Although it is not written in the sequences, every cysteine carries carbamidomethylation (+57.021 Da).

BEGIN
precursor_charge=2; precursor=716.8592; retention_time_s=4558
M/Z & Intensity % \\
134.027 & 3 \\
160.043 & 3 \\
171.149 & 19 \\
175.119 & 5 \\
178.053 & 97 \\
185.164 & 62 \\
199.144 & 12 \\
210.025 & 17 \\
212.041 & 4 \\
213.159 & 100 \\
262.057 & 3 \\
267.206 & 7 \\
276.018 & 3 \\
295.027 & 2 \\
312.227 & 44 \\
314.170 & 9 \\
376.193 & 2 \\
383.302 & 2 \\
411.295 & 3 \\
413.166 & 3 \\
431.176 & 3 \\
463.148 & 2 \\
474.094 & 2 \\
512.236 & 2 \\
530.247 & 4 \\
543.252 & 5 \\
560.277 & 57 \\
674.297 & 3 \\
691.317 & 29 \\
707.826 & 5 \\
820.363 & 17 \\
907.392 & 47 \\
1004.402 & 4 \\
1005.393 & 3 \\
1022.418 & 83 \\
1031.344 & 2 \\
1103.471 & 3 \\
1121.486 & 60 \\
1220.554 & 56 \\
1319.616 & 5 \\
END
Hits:
1. IVVVDSEMPSGGSR [99%]
Mods: none; Theoretical neutral mass: 1431.7028 Da; Precursor mass error: +0.7 ppm; Share of listed intensity explained: 80%; Bonds covered: 10 of 13; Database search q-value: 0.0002; Order taken from the database: P9-S10, G11-S13
Assigned peaks:
ion	m/z
int(VV-28)	171.149
y1	175.119
a2	185.164
int(VV)	199.144
b2	213.159
b3	312.227
int(VVD)	314.170
y4	376.193
a4	383.302
b4	411.295
int(VDSE)	431.176
int(DSEM)	463.148
y6-17	543.252
y6	560.277
y7-17	674.297
y7	691.317
y8	820.363
y9	907.392
y10-18	1004.402
y10-17	1005.393
y10	1022.418
y11-18	1103.471
y11	1121.486
y12	1220.554
y13	1319.616

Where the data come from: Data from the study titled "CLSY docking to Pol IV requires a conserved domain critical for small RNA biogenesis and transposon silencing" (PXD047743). In terms of species, the sample is from Arabidopsis thaliana. Experimental condition: material: flowers, immunoprecipitated. The protease here was trypsin. The measurements were made on Q Exactive.